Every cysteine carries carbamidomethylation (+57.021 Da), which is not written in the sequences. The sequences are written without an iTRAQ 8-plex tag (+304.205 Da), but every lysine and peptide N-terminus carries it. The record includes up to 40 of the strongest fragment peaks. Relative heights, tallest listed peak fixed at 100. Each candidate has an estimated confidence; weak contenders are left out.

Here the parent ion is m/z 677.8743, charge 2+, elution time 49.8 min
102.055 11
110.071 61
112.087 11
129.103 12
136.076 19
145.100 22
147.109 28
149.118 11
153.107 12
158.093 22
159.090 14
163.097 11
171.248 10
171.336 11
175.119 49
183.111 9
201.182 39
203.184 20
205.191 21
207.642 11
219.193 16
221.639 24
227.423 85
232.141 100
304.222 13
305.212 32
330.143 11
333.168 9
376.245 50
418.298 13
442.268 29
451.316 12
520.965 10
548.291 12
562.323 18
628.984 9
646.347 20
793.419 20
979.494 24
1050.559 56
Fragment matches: {"y1": 175.119, "y2": 232.141, "y6": 646.347, "y7": 793.419, "y8": 979.494, "b1": 376.245, "b2": 562.323, "y1-NH3": 158.093, "y3-NH3": 330.143, "immonium R-NH3": 112.087, "immonium W": 159.090, "whole tag": 305.212}
Leading candidate: AWFVSLDGR
Assignment confidence: 0.99
Modified residues: only the fixed ones; Molecular formula: C56[13C]7H95N16[15N]O16; Theoretical neutral mass: 1353.7348 Da; Explained intensity: 38%; Bonds covered: 5 of 8; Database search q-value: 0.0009

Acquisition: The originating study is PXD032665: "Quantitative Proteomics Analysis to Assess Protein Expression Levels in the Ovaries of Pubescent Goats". Source species: Capra hircus. The protease here was trypsin. These spectra were measured on Q Exactive HF.